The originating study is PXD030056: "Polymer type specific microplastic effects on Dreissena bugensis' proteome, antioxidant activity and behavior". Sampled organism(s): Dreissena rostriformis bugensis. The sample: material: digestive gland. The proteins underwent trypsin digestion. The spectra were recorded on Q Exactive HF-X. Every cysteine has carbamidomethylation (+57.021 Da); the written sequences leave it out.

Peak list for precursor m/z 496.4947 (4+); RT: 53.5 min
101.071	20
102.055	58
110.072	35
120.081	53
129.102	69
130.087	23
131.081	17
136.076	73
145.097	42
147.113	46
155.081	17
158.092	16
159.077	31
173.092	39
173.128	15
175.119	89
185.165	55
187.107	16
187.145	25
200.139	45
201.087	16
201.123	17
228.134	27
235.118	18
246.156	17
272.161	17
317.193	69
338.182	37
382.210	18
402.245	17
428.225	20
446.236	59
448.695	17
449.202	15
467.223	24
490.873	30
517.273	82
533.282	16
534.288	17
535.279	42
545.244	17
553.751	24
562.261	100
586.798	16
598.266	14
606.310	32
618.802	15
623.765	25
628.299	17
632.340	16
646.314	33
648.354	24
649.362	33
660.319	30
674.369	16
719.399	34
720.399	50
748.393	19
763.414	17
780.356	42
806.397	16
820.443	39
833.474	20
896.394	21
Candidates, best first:
* NLSHEVRDGDLTEAEAAR (0.99)
Mods: none; Theoretical neutral mass: 1981.9453 Da; Intensity explained: 39%; Cleavages seen: 9 of 17; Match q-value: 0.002; Protein match: Calx-beta domain-containing protein (DPMN_024683, A0A9D4RB55); Residues: 265-282; Precursor neutral mass: 1981.950 Da
Ions assigned:
175.119,y(1)
246.156,y(2)
317.193,y(3)
446.236,y(4)
517.273,y(5)
646.314,y(6)
228.134,b(2)
562.261,b(10)^2+
618.802,b(11)^2+
158.092,y(1)-NH3
428.225,y(4)-H2O
628.299,y(6)-H2O
553.751,b(10)-NH3^2+
660.319,b(12)-H2O^2+
200.139,a(2)
338.182,int LSH
467.223,int LSHE
102.055,imm. E
110.072,imm. H